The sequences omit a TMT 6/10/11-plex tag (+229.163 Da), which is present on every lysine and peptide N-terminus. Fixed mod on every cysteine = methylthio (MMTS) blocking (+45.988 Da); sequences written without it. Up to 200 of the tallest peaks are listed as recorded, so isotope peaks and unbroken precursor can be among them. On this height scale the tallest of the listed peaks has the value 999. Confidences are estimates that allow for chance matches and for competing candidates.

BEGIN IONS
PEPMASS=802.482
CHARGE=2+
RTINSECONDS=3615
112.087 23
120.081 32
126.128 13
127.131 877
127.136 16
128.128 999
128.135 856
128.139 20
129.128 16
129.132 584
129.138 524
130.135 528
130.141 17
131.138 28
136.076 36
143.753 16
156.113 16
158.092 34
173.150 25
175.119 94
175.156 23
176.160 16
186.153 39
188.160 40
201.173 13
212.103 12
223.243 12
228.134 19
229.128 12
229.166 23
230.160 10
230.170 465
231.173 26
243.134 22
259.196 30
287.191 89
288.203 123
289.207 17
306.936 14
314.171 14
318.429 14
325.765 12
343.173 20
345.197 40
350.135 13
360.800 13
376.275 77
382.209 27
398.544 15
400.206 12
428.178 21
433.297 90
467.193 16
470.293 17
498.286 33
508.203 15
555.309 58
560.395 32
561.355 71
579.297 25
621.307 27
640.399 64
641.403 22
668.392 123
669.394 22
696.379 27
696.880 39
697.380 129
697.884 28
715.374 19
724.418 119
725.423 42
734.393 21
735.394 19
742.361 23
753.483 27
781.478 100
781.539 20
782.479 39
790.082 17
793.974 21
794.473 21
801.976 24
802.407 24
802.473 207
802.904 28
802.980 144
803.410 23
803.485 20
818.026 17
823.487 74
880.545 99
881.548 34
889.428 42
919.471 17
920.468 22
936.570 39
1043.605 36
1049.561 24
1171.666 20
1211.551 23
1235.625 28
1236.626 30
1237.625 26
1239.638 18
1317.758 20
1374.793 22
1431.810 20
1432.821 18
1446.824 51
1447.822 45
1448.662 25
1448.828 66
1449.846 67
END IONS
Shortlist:
  GPNGLLVYQGK: 99%
Mods: only the fixed ones; Elemental formula: C68[13C]8H124N16[15N]2O19; Bond coverage: 9 of 10; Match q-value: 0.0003; Protein: NADH-cytochrome b5 reductase (CYB5R3, G1T705); Residues: 114-124; Precursor neutral mass: 1602.949 Da
Ion assignments: 126.128 reporter ion, 127.131 reporter ion, 127.136 reporter ion, 128.128 reporter ion, 128.135 reporter ion, 128.139 reporter ion, 129.128 reporter ion, 129.132 reporter ion, 129.138 reporter ion, 130.135 reporter ion, 130.141 reporter ion, 131.138 reporter ion, 136.076 imm(Y), 230.170 cleaved tag, 231.173 cleaved tag isotope, 259.196 a(1), 287.191 b(1), 376.275 y(1), 382.209 int(PNGL), 433.297 y(2), 470.293 a(3), 498.286 b(3), 555.309 b(4), 561.355 y(3), 640.399 a(5), 641.403 a(5) isotope, 668.392 b(5), 669.394 b(5) isotope, 724.418 y(4), 725.423 y(4) isotope, 753.483 a(6), 781.478 b(6), 782.479 b(6) isotope, 793.974 precursor-NH3++, 794.473 precursor-NH3++ isotope, 823.487 y(5), 880.545 b(7), 881.548 b(7) isotope, 936.570 y(6), 1043.605 b(8), 1171.666 b(9)

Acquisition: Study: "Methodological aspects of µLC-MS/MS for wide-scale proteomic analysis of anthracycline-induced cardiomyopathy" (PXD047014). The material is from Oryctolagus cuniculus. Sample details: strain: New Zealand White; material: left ventricular myocardium; tmt channels: daunorubicin-treated and saline control, 3 animals each. Peptides were generated by digestion with trypsin. Fragmentation by HCD; spectra measured on Q Exactive.